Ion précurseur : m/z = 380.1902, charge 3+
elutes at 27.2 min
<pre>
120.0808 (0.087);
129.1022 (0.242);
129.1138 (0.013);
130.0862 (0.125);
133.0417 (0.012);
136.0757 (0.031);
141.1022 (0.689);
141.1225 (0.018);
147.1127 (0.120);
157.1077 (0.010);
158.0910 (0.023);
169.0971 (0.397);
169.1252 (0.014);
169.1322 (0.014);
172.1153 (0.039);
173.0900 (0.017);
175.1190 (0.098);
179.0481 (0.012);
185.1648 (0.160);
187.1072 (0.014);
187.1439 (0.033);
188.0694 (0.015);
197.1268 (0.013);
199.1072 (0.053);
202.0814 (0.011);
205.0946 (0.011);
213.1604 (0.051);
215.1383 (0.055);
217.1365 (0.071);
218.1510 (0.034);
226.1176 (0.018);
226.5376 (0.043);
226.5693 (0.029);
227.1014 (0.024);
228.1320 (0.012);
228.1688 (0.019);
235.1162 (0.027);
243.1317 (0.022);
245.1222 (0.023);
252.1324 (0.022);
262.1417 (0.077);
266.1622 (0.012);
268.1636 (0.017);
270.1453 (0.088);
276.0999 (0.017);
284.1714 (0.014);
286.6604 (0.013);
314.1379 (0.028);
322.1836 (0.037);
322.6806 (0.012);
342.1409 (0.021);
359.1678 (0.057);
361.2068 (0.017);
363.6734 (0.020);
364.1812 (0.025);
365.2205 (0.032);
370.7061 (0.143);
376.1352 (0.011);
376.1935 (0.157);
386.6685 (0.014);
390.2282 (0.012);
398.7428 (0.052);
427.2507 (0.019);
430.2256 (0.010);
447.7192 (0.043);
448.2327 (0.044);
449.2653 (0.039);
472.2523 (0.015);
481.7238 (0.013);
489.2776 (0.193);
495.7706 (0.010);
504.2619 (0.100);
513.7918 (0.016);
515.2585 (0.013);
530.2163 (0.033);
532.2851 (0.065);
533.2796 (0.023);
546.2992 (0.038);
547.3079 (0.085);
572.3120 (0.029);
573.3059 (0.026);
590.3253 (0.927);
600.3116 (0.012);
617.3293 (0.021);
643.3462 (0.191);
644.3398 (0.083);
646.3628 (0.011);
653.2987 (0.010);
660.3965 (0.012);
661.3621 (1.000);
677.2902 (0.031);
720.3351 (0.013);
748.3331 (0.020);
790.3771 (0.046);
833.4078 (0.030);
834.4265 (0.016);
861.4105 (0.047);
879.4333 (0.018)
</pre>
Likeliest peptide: MLEREDFAK
Conf.: probable
Modified residues: none | Molecular formula: C49H79N13O16S | Monoisotopic mass: 1137.5488 Da | Mass error: -0.1 ppm | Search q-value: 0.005 | Protein's organism: Fervidobacterium pennivorans
Peak labels:
120.08: immonium F
129.10: y1-18
129.11: immonium R
130.09: y1-17
147.11: y1
217.14: a2
218.15: y2
365.22: y3
447.72: y7^2+
504.26: y8^2+

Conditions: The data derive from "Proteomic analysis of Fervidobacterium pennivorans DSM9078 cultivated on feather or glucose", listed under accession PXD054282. Organism: Fervidobacterium pennivorans DSM 9078. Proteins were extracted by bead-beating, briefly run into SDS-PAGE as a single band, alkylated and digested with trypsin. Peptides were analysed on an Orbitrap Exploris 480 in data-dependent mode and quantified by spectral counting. Sample conditions: strain: DSM 9078; genome: CP003260. Enzymatic digestion was performed using trypsin. MS used: Orbitrap Exploris 480.